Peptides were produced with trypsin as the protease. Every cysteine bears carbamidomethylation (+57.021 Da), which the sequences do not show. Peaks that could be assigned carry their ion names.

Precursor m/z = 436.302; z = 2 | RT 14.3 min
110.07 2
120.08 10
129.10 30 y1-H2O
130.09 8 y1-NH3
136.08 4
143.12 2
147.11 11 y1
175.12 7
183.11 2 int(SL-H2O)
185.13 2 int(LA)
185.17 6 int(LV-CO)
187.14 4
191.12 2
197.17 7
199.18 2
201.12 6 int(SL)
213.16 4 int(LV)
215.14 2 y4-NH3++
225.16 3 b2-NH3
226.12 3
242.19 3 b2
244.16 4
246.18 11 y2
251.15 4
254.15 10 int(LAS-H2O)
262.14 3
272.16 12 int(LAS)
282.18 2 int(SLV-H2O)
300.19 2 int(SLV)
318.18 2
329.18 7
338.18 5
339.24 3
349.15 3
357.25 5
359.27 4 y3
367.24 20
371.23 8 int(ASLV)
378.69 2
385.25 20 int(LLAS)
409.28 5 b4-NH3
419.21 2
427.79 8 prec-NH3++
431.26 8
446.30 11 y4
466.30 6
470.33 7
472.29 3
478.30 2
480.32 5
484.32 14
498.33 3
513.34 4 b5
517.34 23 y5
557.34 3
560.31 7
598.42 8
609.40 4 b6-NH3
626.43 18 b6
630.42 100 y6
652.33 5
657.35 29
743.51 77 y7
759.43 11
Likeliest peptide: KLLASLVK
Match confidence: very high
Modified residues: none
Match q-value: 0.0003
Neutral mass: 870.589 Da